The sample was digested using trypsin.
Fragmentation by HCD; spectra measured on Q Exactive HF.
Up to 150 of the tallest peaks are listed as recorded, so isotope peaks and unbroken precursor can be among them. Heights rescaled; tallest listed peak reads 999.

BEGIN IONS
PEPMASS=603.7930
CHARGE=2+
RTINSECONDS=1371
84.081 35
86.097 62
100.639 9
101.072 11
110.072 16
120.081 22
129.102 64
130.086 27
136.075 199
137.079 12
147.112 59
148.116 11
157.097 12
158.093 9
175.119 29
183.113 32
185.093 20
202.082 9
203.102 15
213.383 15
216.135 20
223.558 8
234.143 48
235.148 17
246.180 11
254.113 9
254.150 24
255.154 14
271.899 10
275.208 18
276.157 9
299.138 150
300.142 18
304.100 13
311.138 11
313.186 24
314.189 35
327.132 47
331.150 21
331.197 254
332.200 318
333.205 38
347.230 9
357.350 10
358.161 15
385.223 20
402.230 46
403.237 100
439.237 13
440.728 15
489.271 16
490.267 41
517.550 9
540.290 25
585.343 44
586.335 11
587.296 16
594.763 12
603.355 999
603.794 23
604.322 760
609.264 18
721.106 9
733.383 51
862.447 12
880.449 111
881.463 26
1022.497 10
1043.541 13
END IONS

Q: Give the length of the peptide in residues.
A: Its length is 9 residues.

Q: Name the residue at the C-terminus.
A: Lysine, K.

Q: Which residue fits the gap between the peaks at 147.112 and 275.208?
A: Gap of 128.096 observed, consistent with residue mass 128.095 for lysine (K).

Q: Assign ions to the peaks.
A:
- 147.112: y1 +K
- 275.208: y2 +K
- 733.383: y6
- 880.449: y7 +F
- 440.728: y7^2
- 327.132: b2 +YY
- 129.102: y1-H2O
- 130.086: y1-NH3
- 862.447: y7-H2O
- 299.138: a2
- 603.794: p^2
- 84.081: immonium K-NH3
- 101.072: immonium Q
- 120.081: immonium F
- 136.075: immonium Y
- 137.079: immonium Y isotope
- 148.116: y1 isotope
- 300.142: a2 isotope

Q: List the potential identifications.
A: YYFSQQDKK
Probability correct: 90%

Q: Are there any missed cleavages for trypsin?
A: The enzyme failed to cut after K8, giving a count of 1.